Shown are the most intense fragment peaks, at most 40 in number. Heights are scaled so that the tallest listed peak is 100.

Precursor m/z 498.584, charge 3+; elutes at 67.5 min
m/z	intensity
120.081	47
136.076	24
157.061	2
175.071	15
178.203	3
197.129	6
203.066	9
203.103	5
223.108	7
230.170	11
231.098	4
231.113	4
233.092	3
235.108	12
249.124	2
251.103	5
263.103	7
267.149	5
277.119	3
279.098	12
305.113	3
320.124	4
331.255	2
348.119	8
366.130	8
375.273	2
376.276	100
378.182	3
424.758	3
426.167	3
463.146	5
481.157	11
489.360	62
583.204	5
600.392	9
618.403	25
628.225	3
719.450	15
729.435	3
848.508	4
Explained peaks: 376.276 y1 +K(tmt), 489.360 y2 +I, 618.403 y3 +E, 719.450 y4 +T, 203.066 b2 +DS, 366.130 b3 +Y, 481.157 b4 +D, 628.225 b5 +F, 600.392 y3-H2O, 848.508 y5-H2O, 424.758 y5-H2O++, 348.119 b3-H2O, 463.146 b4-H2O, 175.071 a2, 203.103 int. TE-CO, 223.108 int. SY-CO, 231.098 int. TE, 231.113 int. FT-H2O, 233.092 int. SY-H2O, 235.108 int. DF-CO, 249.124 int. FT, 251.103 int. SY, 263.103 int. DF, 279.098 int. YD, 426.167 int. YDF, 120.081 Imm-F, 136.076 Imm-Y, 230.170 whole tag
Rank 1: DSYDFFTEIK(tmt)
Probability correct: 99%
Explained intensity: 91%; Bonds covered: 8 of 9; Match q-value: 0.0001; Protein match: 2-aminomuconic semialdehyde dehydrogenase (Aldh8a1, Q8BH00); Position in protein: 472-481

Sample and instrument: The sample is from Mus musculus. Sample details: run type: fraction series; material: liver; genotype: Hlcs floxed; time: 24 h fasted; tmt mix: eGFP-injected control and iCre-injected Hlcs liver knockout; fraction: 17. The digestion used trypsin. The instrument in this experiment was Orbitrap Fusion Lumos; ions were fragmented by HCD.